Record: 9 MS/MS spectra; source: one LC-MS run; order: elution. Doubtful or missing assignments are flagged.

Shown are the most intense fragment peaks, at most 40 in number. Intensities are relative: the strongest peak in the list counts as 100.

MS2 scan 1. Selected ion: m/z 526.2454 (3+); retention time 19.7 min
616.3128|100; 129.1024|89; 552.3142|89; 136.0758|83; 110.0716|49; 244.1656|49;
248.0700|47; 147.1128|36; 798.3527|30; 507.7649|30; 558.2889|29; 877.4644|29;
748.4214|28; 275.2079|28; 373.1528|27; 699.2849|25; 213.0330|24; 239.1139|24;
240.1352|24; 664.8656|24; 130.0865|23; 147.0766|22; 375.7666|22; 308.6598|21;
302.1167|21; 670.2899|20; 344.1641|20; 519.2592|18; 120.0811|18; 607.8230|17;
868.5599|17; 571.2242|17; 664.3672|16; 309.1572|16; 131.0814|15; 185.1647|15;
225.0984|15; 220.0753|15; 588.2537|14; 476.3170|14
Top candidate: VSW(+31.99)HQQYPGM(+15.99)APK [0.70] / VSW(+31.99)HQQYP(+15.99)GMAPK [0.10]
The site of the modification is ambiguous.
Peaks accounted for under the best match:
imm H	110.0716
y1-H2O	129.1024
y1-NH3	130.0865
imm Y	136.0758
y1	147.1128
y2	244.1656
int PGM(+15.99)	302.1167
y6²⁺	308.6598
int PGM(+15.99)A	373.1528
y5	519.2592
y6-CH4SO	552.3142
int SW(+31.99)HQ	571.2242
y6	616.3128
b5	670.2899
b6	798.3527

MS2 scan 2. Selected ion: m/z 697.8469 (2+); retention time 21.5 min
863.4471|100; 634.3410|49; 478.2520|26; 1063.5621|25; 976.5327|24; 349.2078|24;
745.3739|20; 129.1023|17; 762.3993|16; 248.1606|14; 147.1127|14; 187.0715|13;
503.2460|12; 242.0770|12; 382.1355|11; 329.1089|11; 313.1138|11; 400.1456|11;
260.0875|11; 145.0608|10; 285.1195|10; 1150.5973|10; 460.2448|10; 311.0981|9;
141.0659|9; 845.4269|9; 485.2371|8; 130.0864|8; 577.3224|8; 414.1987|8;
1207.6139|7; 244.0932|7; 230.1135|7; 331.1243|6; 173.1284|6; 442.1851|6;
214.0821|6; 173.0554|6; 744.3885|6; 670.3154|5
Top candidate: ADGSSITQGVETTK at M+1 [0.90]
Modified residues: none; Backbone bonds with an ion: 12 of 13; Order not shown by the fragments: A1-D2
Peaks accounted for:
y1-H2O	129.1023
y1-NH3	130.0864
int GS	145.0608
y1	147.1127
int DG	173.0554
b2	187.0715
int TQ	230.1135
int DGS-H2O	242.0770
b3	244.0932
y2	248.1606
int DGS	260.0875
b4-H2O	313.1138
b4	331.1243
y3	349.2078
b5-H2O	400.1456
int QGVE	414.1987
y4-H2O	460.2448
y4	478.2520
y5	577.3224
y6	634.3410
y7-H2O	744.3885
y7-NH3	745.3739
y7	762.3993
y8	863.4471
y9	976.5327
y10	1063.5621
y11	1150.5973
y12	1207.6139

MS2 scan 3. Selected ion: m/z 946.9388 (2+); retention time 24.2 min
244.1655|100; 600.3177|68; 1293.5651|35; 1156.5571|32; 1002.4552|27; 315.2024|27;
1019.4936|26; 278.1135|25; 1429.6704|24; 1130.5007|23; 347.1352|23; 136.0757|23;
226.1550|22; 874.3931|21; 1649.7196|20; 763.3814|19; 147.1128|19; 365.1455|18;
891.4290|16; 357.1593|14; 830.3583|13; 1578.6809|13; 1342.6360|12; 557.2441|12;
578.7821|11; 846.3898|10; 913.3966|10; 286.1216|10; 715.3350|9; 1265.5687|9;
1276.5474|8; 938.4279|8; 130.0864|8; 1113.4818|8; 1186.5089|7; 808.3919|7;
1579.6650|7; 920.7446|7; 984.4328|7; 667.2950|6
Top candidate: YNSVSWHQQYPGMAPK [0.75]
Peaks accounted for:
y1-NH3	130.0864
imm Y	136.0757
y1	147.1128
y2-H2O	226.1550
y2	244.1655
b2	278.1135
int PGM	286.1216
y3	315.2024
b3-H2O	347.1352
int PGMA	357.1593
b3	365.1455
b9-NH3²⁺	557.2441
y10²⁺	578.7821
y6	600.3177
y12²⁺	715.3350
y7	763.3814
y14²⁺	808.3919
parent-NH3²⁺	938.4279
b8-H2O	984.4328
y9	1019.4936
b9-NH3	1113.4818
b9	1130.5007
y10	1156.5571
a10	1265.5687
b10-NH3	1276.5474
b10	1293.5651
y11	1342.6360
y12	1429.6704
b13	1578.6809
b14	1649.7196

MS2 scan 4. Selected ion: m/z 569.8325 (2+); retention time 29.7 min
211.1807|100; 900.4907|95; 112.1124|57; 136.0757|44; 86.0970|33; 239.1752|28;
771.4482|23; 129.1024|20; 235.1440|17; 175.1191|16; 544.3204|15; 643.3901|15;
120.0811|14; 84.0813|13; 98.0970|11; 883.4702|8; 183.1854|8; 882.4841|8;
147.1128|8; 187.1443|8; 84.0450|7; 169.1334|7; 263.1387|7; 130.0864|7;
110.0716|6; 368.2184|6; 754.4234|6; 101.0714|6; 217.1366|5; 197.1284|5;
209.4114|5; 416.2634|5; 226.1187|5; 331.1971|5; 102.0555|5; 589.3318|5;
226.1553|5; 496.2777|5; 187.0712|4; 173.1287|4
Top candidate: (+26.02)-VIEQVQQIR [0.75]
Peaks accounted for:
imm E-H2O	84.0450
imm L/I	86.0970
a1	98.0970
imm Q	101.0714
imm E	102.0555
y1	175.1191
a2	211.1807
b2	239.1752
b3	368.2184
y3	416.2634
b4	496.2777
y4	544.3204
y5	643.3901
y6-NH3	754.4234
y6	771.4482
y7-H2O	882.4841
y7-NH3	883.4702
y7	900.4907

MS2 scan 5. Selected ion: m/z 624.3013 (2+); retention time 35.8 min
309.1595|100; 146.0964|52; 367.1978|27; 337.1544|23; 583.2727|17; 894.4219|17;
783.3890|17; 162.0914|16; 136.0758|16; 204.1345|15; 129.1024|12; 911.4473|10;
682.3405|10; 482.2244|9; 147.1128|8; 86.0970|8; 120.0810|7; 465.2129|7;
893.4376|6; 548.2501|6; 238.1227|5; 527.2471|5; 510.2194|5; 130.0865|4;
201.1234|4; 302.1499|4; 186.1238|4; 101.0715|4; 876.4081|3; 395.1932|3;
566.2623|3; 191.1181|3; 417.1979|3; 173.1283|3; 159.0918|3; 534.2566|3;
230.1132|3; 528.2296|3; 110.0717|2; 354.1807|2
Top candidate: (+26.02)-YFQTVTDYGK [0.85]
Modified residues: an acetaldehyde adduct on the N-terminus; Precursor mass error: +0.8 ppm; Backbone bonds with an ion: 8 of 9; Order not shown by the fragments: Y1-F2
Peaks accounted for:
imm Q	101.0715
imm F	120.0810
y1-H2O	129.1024
y1-NH3	130.0865
imm Y	136.0758
y1	147.1128
a1	162.0914
int TV-CO	173.1283
y2-H2O	186.1238
int TV	201.1234
y2	204.1345
int QT	230.1132
a2	309.1595
b2	337.1544
y3	367.1978
int TVTD	417.1979
b3	465.2129
y4	482.2244
b4-H2O	548.2501
b4	566.2623
y5	583.2727
y6	682.3405
y7	783.3890
y8-H2O	893.4376
y8-NH3	894.4219
y8	911.4473

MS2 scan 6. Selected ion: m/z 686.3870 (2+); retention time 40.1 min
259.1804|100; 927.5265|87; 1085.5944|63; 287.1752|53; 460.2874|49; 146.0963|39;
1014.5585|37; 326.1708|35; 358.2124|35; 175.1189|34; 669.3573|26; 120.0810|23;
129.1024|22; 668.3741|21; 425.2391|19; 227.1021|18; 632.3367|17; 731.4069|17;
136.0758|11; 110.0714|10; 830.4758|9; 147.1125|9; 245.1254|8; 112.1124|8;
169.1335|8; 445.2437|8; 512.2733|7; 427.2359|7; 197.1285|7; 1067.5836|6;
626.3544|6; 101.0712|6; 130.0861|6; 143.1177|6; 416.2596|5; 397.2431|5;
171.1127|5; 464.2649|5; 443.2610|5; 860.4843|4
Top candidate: (+26.02)-LFASPVVSELQR [0.70]
Peaks accounted for:
imm Q	101.0712
a1	112.1124
imm F	120.0810
int PV-CO	169.1335
y1	175.1189
int PV	197.1285
a2	259.1804
b2	287.1752
b3	358.2124
y3	416.2596
b4-H2O	427.2359
b4	445.2437
y8²⁺	464.2649
int PVVSE	512.2733
y5	632.3367
y6	731.4069
y7	830.4758
y8	927.5265
y9	1014.5585
y10-H2O	1067.5836
y10	1085.5944

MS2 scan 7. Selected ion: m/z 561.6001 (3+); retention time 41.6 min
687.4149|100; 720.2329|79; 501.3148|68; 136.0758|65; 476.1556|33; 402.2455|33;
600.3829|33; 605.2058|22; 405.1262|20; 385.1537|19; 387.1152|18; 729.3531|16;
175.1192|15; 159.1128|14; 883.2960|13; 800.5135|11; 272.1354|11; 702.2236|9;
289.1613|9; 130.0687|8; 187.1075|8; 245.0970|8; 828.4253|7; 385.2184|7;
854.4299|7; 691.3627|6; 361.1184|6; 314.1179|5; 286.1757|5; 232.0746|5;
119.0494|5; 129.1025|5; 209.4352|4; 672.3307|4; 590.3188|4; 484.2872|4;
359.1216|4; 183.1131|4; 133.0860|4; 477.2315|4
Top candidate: (+26.02)-MSC(+57.02)AEDYLSVVLNR [0.90]
Modified residues: an acetaldehyde adduct on the N-terminus and carbamidomethylation on C3; Precursor mass error: -1.1 ppm; Backbone bonds with an ion: 11 of 13; Order not shown by the fragments: M1-S2, A4-E5
Peaks accounted for:
a1	130.0687
imm Y	136.0758
int SV-CO	159.1128
y1	175.1192
int SV	187.1075
int C(+57.02)A	232.0746
b2	245.0970
y2-NH3	272.1354
int SVV	286.1757
y2	289.1613
int C(+57.02)AE	361.1184
y3-NH3	385.2184
b3-H2O	387.1152
y3	402.2455
b3	405.1262
y4-NH3	484.2872
y4	501.3148
y5	600.3829
b5	605.2058
y6	687.4149
b6-H2O	702.2236
b6	720.2329
b7	883.2960

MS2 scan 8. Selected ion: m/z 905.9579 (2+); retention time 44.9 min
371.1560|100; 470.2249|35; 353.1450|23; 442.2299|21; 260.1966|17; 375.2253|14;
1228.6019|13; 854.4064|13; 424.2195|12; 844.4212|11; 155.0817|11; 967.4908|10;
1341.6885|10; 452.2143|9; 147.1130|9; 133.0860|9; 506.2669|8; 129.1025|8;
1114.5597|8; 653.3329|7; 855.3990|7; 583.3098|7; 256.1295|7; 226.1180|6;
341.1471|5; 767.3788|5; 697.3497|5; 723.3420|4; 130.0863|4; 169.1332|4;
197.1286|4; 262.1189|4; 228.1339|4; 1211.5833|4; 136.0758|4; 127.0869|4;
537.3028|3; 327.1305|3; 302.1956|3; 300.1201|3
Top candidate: (+26.02)-AGTDVINFLSNFMDLK [0.90]
Modified residues: an acetaldehyde adduct on the N-terminus; Precursor mass error: +2.3 ppm; Backbone bonds with an ion: 14 of 15; Order not shown by the fragments: A1-G2
Peaks accounted for:
a2	127.0869
y1-H2O	129.1025
y1-NH3	130.0863
y1	147.1130
b2	155.0817
a3	228.1339
b3	256.1295
y2	260.1966
int NF	262.1189
b4-H2O	353.1450
b4	371.1560
y3	375.2253
a5	442.2299
b5-H2O	452.2143
b5	470.2249
y4	506.2669
b6	583.3098
y5	653.3329
b7	697.3497
y6	767.3788
b8	844.4212
y7	854.4064
y8	967.4908
y9	1114.5597
y10-NH3	1211.5833
y10	1228.6019
y11	1341.6885

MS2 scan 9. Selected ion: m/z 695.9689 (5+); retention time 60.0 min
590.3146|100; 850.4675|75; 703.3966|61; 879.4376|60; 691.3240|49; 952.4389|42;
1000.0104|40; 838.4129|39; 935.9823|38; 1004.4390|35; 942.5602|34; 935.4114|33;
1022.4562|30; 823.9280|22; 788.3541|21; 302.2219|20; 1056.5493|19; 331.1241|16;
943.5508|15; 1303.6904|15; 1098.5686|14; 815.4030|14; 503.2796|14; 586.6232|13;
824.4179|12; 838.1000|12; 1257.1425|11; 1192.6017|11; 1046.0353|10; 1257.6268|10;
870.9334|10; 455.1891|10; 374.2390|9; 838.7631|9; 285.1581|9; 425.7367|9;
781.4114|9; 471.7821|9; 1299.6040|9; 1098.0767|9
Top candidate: AFQQLLHTLNHPDNQLQLTAGNGLFISENIK at M+1 [0.75] / AFQQLLHTLNHPDNQLQLTAGN(+0.98)GLFISENIK [0.10]
Either deamidation, or the instrument picked a heavier isotope.
Peaks accounted for under the best match:
int SEN	331.1241
y3	374.2390
y7²⁺	425.7367
int PDNQ	455.1891
y4	503.2796
b15³⁺	586.6232
y5	590.3146
y6	703.3966
b14²⁺	815.4030
b23³⁺	838.1000
y7	850.4675
b15-NH3²⁺	870.9334
b15²⁺	879.4376
b16²⁺	935.9823
b17²⁺	1000.0104
b18²⁺	1056.5493
b19-H2O²⁺	1098.0767
b19-NH3²⁺	1098.5686
b11	1303.6904

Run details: Source species: Ursus arctos arctos. Enzyme: trypsin. MS/MS on Q Exactive HF, fragmentation by HCD.